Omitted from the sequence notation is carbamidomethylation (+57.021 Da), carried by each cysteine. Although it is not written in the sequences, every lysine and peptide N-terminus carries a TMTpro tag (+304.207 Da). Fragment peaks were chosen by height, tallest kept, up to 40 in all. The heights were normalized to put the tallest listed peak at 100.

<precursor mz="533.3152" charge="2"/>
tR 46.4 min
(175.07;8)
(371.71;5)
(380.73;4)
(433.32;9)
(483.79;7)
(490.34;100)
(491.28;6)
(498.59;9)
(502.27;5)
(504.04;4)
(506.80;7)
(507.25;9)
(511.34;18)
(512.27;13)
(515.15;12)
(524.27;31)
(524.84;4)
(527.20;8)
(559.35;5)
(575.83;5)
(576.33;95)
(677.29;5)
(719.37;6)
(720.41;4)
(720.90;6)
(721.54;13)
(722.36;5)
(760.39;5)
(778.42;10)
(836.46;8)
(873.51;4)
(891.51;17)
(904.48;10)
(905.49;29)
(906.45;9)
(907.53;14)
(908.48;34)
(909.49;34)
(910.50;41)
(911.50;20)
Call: GVDTTLR - 95%
Modifications: only the fixed ones | Bond coverage: 4 of 6 | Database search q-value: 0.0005 | Source protein: SalK (KY5_7115c, A0A291QKZ4) | Stretches of unproven order: G1-D3
Explained peaks:
y1	175.07
a2	433.32
y4	490.34
y4 isotope	491.28
prec-H2O++	524.27
b3-NH3	559.35
b3	576.33
b4	677.29
b5-H2O	760.39
b5	778.42
b6-H2O	873.51
b6	891.51

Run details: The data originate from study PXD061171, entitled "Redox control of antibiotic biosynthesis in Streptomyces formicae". The sample is from Streptomyces formicae. Recorded for this sample: material: whole-cell biomass; medium: SFM agar; time: 5 days growth. The protein sample was treated with trypsin for digestion. Fragmentation by CID; spectra measured on Orbitrap Eclipse. Fragment masses are of low resolution, good to about 0.5 m/z.